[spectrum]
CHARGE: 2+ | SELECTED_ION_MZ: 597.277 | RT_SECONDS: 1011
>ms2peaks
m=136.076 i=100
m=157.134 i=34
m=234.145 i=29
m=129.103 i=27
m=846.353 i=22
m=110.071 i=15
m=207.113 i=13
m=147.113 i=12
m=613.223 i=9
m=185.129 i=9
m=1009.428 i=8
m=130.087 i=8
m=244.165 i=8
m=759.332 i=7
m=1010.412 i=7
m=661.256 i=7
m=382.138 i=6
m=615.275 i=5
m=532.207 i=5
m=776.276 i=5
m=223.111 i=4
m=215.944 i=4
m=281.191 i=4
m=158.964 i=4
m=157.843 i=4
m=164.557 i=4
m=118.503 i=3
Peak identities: H immonium (110.071) | y1-18 (129.103) | y1-17 (130.087) | Y immonium (136.076) | y1 (147.113) | a2 (157.134) | b2 (185.129) | y2 (234.145) | internal-HED (382.138) | y5 (615.275) | y7 (759.332) | y8 (846.353) | y9 (1009.428)
Assignment: LAYSGSHEDSK
Est. probability: 99%
Modified residues: none
Chemical formula: C50H76N14O20
Monoisotopic mass: 1192.5360 Da
From protein: Phosphoribosyltransferase domain-containing protein (HMPREF9195_00348, A0AA87TFJ7)
Measured neutral mass: 1192.539 Da
Residues whose order the peaks leave open: L1-A2, G5-S6, H7-D9

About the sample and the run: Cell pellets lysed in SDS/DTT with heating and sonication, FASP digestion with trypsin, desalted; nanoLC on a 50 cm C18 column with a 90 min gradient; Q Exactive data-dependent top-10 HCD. Conditions of this sample: organism: Treponema sp. T19; material: cell pellet. Proteolytic enzyme: trypsin. The measurements were made on Q Exactive.